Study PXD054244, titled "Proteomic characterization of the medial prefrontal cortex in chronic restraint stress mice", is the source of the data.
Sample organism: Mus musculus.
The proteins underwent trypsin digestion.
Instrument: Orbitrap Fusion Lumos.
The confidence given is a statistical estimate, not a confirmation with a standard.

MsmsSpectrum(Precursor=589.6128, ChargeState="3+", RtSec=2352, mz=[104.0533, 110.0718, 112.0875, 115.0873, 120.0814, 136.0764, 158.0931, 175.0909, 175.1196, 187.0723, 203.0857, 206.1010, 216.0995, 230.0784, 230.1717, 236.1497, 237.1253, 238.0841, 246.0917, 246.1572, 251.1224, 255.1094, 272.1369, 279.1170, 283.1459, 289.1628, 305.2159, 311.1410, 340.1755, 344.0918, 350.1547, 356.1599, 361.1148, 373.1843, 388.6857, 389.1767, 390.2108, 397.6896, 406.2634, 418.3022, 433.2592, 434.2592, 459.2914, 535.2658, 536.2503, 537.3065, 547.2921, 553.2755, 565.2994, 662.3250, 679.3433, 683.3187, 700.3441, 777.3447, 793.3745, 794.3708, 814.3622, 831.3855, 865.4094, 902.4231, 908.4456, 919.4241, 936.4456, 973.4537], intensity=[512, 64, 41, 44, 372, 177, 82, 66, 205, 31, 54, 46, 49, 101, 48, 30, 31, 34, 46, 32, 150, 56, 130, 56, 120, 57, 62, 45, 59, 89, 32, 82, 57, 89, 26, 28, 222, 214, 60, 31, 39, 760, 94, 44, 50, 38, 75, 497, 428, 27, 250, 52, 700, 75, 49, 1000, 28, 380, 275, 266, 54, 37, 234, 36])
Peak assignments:
  175.1196 y1+ +R
  289.1628 y2+ +N
  390.2108 y3+ +T
  553.2755 y4+ +Y
  700.3441 y5+ +F
  831.3855 y6+ +M
  902.4231 y7+ +A
  973.4537 y8+ +A
  434.2592 b1+ +(tmtpro)-E
  565.2994 b2+ +M
  679.3433 b3+ +N
  794.3708 b4+ +D
  865.4094 b5+ +A
  936.4456 b6+ +A
  158.0931 y1-NH3+
  272.1369 y2-NH3+
  373.1843 y3-NH3+
  535.2658 y4-H2O+
  536.2503 y4-NH3+
  683.3187 y5-NH3+
  814.3622 y6-NH3+
  547.2921 b2-H2O+
  777.3447 b4-NH3+
  919.4241 b6-NH3+
  406.2634 a1+
  537.3065 a2+
  908.4456 a6+
  175.0909 internal AM-CO
  187.0723 internal DA
  203.0857 internal AM
  216.0995 internal TN
  230.0784 internal ND
  246.0917 internal MN
  251.1224 internal MF-CO
  279.1170 internal MF
  283.1459 internal FY-CO
  311.1410 internal FY
  350.1547 internal AMF
  104.0533 M immonium
  112.0875 R-NH3 immonium
  120.0814 F immonium
  136.0764 Y immonium
  305.2159 cleaved tag
Call: (tmtpro)-EMNDAAMFYTNR - high, 99%
Modifications: a TMTpro tag on the N-terminus | Elemental formula: C69[13C]7H116N18[15N]2O24S2 | Share of listed intensity explained: 87% | Backbone bonds with an ion: 11 of 11 | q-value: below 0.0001 | From protein: Adenylyl cyclase-associated protein 1 (Cap1, P40124) | Position in protein: 155-166 | Species: Mus musculus | Observed mass: 1765.817 Da | Stretches of unproven order: none